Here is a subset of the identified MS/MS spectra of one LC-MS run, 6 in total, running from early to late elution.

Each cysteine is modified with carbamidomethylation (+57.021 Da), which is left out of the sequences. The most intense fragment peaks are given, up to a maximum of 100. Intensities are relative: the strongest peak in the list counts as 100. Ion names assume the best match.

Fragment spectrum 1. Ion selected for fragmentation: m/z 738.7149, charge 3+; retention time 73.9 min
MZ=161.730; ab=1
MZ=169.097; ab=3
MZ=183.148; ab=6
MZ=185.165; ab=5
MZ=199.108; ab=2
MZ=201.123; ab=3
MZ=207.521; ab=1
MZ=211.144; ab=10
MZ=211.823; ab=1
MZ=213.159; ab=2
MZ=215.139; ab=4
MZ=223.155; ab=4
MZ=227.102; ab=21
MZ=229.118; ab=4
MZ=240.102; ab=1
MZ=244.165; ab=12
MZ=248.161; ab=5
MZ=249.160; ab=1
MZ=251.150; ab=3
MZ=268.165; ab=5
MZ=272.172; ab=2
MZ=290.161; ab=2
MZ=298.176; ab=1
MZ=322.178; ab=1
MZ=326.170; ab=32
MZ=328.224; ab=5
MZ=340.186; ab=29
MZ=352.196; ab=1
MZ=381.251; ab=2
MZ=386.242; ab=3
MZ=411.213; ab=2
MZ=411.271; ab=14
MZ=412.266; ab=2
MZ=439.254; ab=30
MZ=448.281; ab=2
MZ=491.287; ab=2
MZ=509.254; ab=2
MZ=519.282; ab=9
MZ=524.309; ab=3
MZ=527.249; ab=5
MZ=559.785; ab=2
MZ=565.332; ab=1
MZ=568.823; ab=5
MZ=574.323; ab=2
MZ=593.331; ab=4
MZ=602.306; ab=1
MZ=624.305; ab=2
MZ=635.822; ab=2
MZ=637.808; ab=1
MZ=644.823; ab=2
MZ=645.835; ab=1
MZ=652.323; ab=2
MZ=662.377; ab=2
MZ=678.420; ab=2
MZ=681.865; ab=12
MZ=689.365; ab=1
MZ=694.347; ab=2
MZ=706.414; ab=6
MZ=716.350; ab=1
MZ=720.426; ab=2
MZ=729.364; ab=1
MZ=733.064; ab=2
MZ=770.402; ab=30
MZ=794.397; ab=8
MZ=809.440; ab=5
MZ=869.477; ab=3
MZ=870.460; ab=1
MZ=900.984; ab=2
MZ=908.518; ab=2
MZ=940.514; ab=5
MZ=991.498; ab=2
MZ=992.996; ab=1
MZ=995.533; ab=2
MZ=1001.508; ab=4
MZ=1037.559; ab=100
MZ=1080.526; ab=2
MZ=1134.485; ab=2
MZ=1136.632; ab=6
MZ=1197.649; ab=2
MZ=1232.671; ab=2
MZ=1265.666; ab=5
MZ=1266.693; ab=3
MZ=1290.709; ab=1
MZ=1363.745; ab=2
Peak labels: [(185.165, "a2+"), (213.159, "b2+"), (248.161, "y2+"), (448.281, "y4+"), (509.254, "b9++"), (559.785, "b10++"), (644.823, "b12-H2O++"), (662.377, "y6+"), (694.347, "b13-H2O++"), (809.440, "y7+"), (870.460, "b8-H2O+"), (908.518, "y8+"), (992.996, "y18-NH3++"), (995.533, "y9+"), (1001.508, "y18++"), (1197.649, "y11+")]
Best hit: LVSNHSLHETTSVFVDSLTK
Conf.: very likely
Theoretical neutral mass: 2213.1328 Da | Precursor error: -4.5 ppm | Cleavages seen: 9 of 19 | Order taken from the database: L1-V2, S3-E9, V15-D16, S17-L18, T19-K20
Probably mixed in: IPEVPAVPATDAAPK [z=2] - b2+ 211.144, y2+ 244.165, b3+ 340.186, y4+ 386.242, b4+ 439.254, b7+ 706.414, y8+ 770.402, y9+ 869.477, y10+ 940.514, y11+ 1037.559, y12+ 1136.632

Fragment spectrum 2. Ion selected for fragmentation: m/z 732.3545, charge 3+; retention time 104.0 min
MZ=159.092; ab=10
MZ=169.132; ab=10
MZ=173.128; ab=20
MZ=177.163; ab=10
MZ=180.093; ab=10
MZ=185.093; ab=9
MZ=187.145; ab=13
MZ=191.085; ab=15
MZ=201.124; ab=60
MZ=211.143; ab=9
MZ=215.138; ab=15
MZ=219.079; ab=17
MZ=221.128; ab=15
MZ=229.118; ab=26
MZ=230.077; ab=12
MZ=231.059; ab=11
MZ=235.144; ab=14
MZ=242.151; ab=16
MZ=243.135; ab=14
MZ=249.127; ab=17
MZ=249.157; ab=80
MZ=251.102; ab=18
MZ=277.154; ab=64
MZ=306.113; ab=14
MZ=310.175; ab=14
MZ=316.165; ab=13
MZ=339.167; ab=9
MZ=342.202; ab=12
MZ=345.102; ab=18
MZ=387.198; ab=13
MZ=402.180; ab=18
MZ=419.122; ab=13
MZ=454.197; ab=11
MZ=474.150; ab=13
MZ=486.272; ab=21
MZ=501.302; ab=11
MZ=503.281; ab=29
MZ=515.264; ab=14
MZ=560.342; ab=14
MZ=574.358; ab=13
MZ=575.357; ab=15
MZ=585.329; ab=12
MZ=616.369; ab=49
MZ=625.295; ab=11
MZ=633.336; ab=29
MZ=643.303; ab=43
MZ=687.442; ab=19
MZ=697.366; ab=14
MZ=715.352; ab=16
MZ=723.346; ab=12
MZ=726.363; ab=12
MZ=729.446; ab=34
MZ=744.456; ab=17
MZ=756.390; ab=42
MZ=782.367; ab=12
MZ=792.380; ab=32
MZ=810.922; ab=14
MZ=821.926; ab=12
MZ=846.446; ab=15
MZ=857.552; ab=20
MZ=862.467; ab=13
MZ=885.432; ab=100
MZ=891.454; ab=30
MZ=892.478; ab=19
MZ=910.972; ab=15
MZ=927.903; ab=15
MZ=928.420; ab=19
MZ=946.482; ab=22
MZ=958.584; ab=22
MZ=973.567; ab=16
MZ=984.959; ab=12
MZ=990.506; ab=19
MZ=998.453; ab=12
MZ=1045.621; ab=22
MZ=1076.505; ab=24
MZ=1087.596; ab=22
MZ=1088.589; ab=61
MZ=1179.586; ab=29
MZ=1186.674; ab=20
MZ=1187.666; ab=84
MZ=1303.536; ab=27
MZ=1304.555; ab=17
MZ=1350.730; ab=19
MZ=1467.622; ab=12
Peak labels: [(243.135, "y4-H2O++"), (342.202, "int. ILD"), (419.122, "int. MGDD"), (503.281, "y4+"), (616.369, "y5+"), (625.295, "b5-H2O+"), (643.303, "b5+"), (726.363, "p-H2O+++"), (729.446, "y6+"), (756.390, "b6+"), (885.432, "b7+"), (990.506, "y8-NH3+"), (998.453, "b8-H2O+"), (1179.586, "y10+"), (1303.536, "b11+")]
Best hit: ERDLELEMGDDYILDLQK
Conf.: very likely
Theoretical neutral mass: 2194.0464 Da | Precursor error: -2.1 ppm | Cleavages seen: 8 of 17 | Order taken from the database: E1-E5, G9-D11, D15-K18

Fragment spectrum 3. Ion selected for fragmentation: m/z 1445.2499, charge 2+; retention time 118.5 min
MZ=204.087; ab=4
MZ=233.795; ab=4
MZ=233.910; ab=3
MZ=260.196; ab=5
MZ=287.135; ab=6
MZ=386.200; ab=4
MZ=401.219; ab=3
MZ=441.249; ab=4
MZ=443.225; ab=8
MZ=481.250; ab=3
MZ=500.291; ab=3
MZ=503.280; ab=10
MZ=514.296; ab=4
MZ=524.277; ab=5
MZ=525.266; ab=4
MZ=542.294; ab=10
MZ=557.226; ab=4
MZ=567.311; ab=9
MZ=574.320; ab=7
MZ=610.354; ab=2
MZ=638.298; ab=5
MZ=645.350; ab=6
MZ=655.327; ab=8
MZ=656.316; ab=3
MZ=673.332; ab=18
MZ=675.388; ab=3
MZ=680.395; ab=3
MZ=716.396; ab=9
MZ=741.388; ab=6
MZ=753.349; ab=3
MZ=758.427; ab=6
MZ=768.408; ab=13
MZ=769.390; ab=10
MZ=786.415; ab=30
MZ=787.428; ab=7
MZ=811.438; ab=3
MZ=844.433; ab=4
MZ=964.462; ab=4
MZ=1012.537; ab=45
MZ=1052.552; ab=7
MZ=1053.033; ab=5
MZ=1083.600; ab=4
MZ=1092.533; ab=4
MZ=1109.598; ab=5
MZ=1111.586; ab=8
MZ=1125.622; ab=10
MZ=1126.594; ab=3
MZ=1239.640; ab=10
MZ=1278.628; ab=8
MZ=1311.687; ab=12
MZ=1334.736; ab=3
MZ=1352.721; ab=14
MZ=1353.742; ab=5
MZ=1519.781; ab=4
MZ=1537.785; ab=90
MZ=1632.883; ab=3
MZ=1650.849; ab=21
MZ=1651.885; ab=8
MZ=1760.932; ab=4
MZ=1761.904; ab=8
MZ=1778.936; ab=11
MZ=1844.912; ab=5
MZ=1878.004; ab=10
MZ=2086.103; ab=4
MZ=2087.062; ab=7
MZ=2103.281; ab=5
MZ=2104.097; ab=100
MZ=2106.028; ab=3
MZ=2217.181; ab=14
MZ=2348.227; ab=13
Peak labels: [(260.196, "y2+"), (287.135, "b3+"), (386.200, "b4+"), (401.219, "int. GVML"), (443.225, "b5+"), (503.280, "y5+"), (514.296, "a6+"), (524.277, "b6-H2O+"), (525.266, "b6-NH3+"), (542.294, "b6+"), (567.311, "int. PEVQL"), (574.320, "y6+"), (645.350, "y7+"), (655.327, "b7-H2O+"), (656.316, "b7-NH3+"), (673.332, "b7+"), (716.396, "y8+"), (758.427, "a8+"), (768.408, "b8-H2O+"), (769.390, "y16++"), (786.415, "b8+"), (1012.537, "y11+"), (1052.552, "y21++"), (1111.586, "b11+"), (1125.622, "y12+"), (1239.640, "b12+"), (1311.687, "y14+"), (1334.736, "b13-H2O+"), (1352.721, "b13+"), (1519.781, "y16-H2O+"), (1537.785, "y16+"), (1632.883, "y17-H2O+"), (1650.849, "y17+"), (1760.932, "y18-H2O+"), (1761.904, "y18-NH3+"), (1778.936, "y18+"), (2086.103, "y21-H2O+"), (2087.062, "y21-NH3+"), (2104.097, "y21+"), (2217.181, "y22+"), (2348.227, "y23+")]
Best hit: TGQVGVMLPEVQLPEGELPAQAAAGADLK
Conf.: near certain
Theoretical neutral mass: 2888.4954 Da | Precursor error: -3.5 ppm | Cleavages seen: 17 of 28 | Order taken from the database: T1-Q3, P9-V11, P14-E15, G16-E17, P19-Q21, G25-D27, L28-K29

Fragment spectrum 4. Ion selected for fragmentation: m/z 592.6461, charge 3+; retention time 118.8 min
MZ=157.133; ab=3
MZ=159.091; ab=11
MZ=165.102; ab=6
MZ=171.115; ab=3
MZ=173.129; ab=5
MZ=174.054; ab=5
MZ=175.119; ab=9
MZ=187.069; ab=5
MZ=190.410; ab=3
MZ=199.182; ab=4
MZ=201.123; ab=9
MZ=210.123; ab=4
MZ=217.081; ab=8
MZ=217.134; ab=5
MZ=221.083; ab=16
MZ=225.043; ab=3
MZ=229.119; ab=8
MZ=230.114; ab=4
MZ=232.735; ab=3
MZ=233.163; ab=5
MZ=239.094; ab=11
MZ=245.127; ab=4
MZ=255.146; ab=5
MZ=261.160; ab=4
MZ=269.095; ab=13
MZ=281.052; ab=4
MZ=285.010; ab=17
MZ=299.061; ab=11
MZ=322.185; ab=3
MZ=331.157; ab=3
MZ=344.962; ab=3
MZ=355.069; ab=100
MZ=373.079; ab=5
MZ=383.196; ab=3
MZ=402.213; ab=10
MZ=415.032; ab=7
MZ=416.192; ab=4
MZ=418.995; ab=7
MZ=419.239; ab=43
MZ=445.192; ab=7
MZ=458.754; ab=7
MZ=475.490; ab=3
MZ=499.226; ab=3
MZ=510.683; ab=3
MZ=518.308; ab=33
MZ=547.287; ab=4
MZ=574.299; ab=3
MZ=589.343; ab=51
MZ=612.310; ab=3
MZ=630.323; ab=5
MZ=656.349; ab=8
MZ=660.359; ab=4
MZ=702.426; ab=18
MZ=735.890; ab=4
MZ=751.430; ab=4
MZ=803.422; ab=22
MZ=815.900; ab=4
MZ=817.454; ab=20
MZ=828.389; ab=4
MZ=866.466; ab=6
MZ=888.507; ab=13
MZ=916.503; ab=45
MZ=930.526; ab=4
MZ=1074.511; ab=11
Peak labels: [(159.091, "imm. W"), (175.119, "y1+"), (210.123, "y3++"), (322.185, "y2+"), (331.157, "int. TQT"), (402.213, "y3-NH3+"), (416.192, "b3+"), (419.239, "y3+"), (445.192, "int. SELD"), (499.226, "b4-H2O+"), (518.308, "y4+"), (589.343, "y5+"), (612.310, "b5-H2O+"), (630.323, "b5+"), (702.426, "y6+"), (817.454, "y7+"), (828.389, "b7-H2O+"), (1074.511, "b9+")]
Best hit: WTQTLSELDLAVPFR
Conf.: near certain
Theoretical neutral mass: 1774.9254 Da | Precursor error: -5.0 ppm | Cleavages seen: 9 of 14 | Order taken from the database: W1-Q3, T4-L5, S6-L8

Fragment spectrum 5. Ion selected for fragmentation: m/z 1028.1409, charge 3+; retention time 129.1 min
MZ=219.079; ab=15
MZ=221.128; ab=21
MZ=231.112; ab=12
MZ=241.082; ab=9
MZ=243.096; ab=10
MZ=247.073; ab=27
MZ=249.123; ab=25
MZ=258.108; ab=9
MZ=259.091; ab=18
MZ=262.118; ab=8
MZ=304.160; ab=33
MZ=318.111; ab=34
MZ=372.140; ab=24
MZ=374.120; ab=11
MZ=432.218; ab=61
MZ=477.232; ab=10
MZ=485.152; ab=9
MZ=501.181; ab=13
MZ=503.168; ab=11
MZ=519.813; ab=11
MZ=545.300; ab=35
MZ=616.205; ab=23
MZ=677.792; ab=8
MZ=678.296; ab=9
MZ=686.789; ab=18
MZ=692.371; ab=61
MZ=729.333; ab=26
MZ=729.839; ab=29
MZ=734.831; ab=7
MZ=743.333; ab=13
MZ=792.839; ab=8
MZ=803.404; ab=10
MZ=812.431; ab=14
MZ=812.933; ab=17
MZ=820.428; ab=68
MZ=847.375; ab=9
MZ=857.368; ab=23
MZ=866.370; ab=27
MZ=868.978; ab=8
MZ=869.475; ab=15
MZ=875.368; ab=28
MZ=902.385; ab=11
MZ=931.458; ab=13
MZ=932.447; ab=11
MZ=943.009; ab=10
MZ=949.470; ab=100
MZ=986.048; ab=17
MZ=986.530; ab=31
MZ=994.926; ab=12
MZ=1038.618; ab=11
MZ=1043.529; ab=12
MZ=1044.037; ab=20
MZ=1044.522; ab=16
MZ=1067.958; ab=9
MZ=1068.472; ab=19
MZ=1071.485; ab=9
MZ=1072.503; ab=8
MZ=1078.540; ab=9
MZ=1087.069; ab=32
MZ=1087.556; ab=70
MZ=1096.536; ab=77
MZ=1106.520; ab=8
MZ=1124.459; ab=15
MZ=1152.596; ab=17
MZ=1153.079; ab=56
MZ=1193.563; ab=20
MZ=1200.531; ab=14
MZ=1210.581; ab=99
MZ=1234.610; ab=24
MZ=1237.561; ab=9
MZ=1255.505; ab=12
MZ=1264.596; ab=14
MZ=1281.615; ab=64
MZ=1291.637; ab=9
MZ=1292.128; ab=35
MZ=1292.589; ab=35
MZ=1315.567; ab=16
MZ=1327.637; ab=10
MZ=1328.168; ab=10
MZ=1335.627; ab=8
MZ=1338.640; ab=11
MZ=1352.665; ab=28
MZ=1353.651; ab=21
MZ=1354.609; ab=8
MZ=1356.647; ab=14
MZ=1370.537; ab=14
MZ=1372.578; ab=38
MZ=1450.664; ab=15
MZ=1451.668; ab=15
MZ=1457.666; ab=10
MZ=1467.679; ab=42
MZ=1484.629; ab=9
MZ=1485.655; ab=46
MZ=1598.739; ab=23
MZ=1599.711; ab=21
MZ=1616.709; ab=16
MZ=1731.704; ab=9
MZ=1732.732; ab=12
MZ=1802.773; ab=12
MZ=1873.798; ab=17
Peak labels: [(243.096, "b2+"), (372.140, "b3+"), (501.181, "b4+"), (519.813, "y9++"), (616.205, "b5+"), (812.431, "y14++"), (812.933, "y14++ iso1"), (868.978, "y15++"), (869.475, "y15++ iso1"), (1038.618, "y9+"), (1043.529, "y18++"), (1044.037, "y18++ iso1"), (1078.540, "y19-NH3++"), (1087.069, "y19++"), (1291.637, "y22++")]
Best hit: (+42.01)-AEEEDYMSDSFINVQEDIRPGVPMLR
Conf.: very likely
Theoretical neutral mass: 3081.4060 Da | Precursor error: -1.6 ppm | Cleavages seen: 9 of 25 | Order taken from the database: A1-E2, Y6-M7, D9-F11, N13-D17, I18-R26
Probably mixed in: FTLDCTHPVEDGIMDAANFEQFLQER [z=3] - b2+ 249.123, y2+ 304.160, y3+ 432.218, b4+ 477.232, y4+ 545.300, y5+ 692.371, y6+ 820.428, b7+ 875.368, y7+ 949.470, b9+ 1071.485, y8+ 1096.536, b10+ 1200.531, y9+ 1210.581, y10+ 1281.615, b12+ 1372.578, y12+ 1467.679, b13+ 1485.655, b14+ 1616.709, b16+ 1802.773, b17+ 1873.798

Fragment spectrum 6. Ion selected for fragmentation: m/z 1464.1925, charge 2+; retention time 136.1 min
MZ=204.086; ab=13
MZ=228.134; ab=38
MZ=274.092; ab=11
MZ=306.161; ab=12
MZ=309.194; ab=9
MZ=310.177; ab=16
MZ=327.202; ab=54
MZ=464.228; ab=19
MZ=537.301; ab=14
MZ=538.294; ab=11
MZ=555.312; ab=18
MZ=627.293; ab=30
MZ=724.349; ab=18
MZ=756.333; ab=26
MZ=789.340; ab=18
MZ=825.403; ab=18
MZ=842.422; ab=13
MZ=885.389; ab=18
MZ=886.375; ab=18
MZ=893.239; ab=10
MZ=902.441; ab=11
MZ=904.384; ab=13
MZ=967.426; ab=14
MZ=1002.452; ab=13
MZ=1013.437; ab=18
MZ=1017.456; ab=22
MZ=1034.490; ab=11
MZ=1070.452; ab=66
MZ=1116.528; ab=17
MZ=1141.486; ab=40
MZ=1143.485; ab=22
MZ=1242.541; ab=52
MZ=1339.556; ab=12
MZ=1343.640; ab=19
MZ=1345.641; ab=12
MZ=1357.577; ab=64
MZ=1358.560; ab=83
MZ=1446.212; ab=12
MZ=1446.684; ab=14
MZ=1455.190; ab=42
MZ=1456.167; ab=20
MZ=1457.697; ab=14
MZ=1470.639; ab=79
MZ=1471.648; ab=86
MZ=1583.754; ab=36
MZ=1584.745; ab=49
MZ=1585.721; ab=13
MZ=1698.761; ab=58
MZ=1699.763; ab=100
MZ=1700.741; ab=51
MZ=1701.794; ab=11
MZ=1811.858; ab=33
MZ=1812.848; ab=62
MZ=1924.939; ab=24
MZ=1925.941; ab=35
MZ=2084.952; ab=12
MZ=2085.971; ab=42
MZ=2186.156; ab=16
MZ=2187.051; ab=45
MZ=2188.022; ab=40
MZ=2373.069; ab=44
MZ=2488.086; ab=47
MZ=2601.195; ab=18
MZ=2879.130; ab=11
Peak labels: [(228.134, "b2+"), (306.161, "y2+"), (309.194, "b3-H2O+"), (310.177, "b3-NH3+"), (327.202, "b3+"), (464.228, "y4+"), (537.301, "b5-H2O+"), (538.294, "b5-NH3+"), (555.312, "b5+"), (627.293, "y5+"), (724.349, "b7-NH3+"), (756.333, "y6+"), (825.403, "b8-NH3+"), (842.422, "b8+"), (885.389, "y7+"), (1002.452, "b9+"), (1013.437, "y8+"), (1034.490, "y18-NH3++"), (1070.452, "y9+"), (1141.486, "y10+"), (1242.541, "y11+"), (1339.556, "y12-H2O+"), (1343.640, "b12+"), (1357.577, "y12+"), (1455.190, "p-NH3++"), (1470.639, "y13+"), (1471.648, "y13+ iso1"), (1583.754, "y14+"), (1584.745, "y14+ iso1"), (1698.761, "y15+"), (1699.763, "y15+ iso1"), (1811.858, "y16+"), (1812.848, "y16+ iso1"), (1924.939, "y17+"), (1925.941, "y17+ iso1"), (2084.952, "y18+"), (2085.971, "y18+ iso1")]
Best hit: QVVIDGETCLLDILDTAGQEEYSAMR with an M+1 precursor
Conf.: very likely
Theoretical neutral mass: 2925.3736 Da | Cleavages seen: 19 of 25 | Order taken from the database: Q1-V2, I4-D5, G6-T8, S23-A24, M25-R26

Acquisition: The sample under study is from Cricetulus griseus. Experimental condition: strain: CHO-K1 (monoclonal antibody producing); material: cells; medium: SFM-II; treatment: temperature shift to 31 °C. The proteins underwent trypsin digestion. Acquired on Orbitrap Eclipse with HCD.